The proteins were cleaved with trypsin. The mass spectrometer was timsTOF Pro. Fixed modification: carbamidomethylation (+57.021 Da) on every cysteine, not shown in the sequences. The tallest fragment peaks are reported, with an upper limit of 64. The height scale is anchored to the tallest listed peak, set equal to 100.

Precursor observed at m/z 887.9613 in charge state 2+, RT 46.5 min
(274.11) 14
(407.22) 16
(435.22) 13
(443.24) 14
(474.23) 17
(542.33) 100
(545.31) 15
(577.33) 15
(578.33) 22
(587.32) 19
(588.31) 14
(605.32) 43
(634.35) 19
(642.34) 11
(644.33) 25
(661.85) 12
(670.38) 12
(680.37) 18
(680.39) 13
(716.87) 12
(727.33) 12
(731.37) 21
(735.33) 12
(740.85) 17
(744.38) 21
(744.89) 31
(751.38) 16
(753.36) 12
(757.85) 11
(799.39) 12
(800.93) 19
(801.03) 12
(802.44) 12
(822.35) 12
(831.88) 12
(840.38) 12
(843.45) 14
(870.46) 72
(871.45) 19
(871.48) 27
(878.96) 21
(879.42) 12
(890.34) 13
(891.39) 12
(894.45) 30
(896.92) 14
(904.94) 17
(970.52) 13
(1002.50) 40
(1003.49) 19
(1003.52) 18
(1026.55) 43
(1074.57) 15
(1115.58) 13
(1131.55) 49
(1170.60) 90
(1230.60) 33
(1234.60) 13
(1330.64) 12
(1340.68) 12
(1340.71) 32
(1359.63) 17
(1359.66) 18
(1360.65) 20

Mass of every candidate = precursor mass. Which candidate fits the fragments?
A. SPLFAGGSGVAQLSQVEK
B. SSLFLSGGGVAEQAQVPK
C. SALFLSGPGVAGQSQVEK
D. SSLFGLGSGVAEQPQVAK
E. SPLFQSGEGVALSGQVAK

Which one? D, SSLFGLGSGVAEQPQVAK. Counting the matched b and y ions gives 0 for A, 8 for B, 1 for C, 11 for D and 2 for E.

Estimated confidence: 99%
Ions assigned: 542.33 -> y5, 1170.60 -> y12, 870.46 -> y8, 1026.55 -> y10, 605.32 -> b6, 1340.71 -> y14, 744.89 -> y15²⁺ 13C, 644.33 -> b7-H2O, 731.37 -> b8-H2O, 878.96 -> prec-H2O²⁺, 744.38 -> y15²⁺, 587.32 -> b6-H2O, 800.93 -> y16²⁺, 474.23 -> b5-H2O, 407.22 -> a4, 577.33 -> a6, 435.22 -> b4, 661.85 -> y14-H2O²⁺, 1330.64 -> b14, 670.38 -> y6, 642.34 -> y13²⁺